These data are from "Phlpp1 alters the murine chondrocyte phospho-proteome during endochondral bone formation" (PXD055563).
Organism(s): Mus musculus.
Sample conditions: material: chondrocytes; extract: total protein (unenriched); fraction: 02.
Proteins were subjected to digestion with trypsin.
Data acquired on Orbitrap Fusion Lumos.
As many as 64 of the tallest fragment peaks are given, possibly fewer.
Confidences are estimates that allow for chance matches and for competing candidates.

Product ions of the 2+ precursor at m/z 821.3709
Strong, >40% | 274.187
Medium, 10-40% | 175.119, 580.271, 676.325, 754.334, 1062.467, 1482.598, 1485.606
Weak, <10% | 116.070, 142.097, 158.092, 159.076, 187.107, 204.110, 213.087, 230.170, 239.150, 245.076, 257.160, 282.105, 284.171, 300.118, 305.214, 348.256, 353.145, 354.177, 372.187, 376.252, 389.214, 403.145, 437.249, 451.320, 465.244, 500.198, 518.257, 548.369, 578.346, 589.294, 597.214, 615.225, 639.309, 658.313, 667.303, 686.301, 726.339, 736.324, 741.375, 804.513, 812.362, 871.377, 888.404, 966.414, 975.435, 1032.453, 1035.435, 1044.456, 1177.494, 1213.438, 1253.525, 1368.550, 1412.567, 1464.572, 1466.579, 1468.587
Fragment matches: y1+ +R (175.119), y2+ +V (274.187), y3+ +D (389.214), y4+ +E (518.257), y5+ +A (589.294), y6+ +S (676.325), y8+ +PD (888.404), y9+ +S (975.435), y10+ +S (1062.467), y11+ +D (1177.494), b1+ +(tmtpro)-C(cam) (465.244), b2+ +D (580.271), b3+ +S (667.303), b4+ +S (754.334), b6+ +PD (966.414), b9+ +SAE (1253.525), b10+ +D (1368.550), y1-NH3+ (158.092), y2-NH3+ (257.160), y3-NH3+ (372.187), y6-H2O+ (658.313), y8-NH3+ (871.377), y10-H2O+ (1044.456), b4-H2O+ (736.324), b7-H2O+ (1035.435), a1+ (437.249), a3+ (639.309), a4+ (726.339), prec-H2O++ (812.362), int SA (159.076), int PD (213.087), int ED (245.076), int SPD-H2O (282.105), int SPD (300.118), int DSAE (403.145), int PDSAE (500.198), int PDSAED (615.225), tag ion (305.214)
Leading candidate: (tmtpro)-C(cam)DSSPDSAEDVR
Chance of being right: 99%
Mods: a TMTpro tag on the N-terminus and carbamidomethylation on C1; Formula: C58[13C]7H105N17[15N]2O28S; Precursor mass error: -0.0 ppm; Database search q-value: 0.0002; Observed mass: 1640.727 Da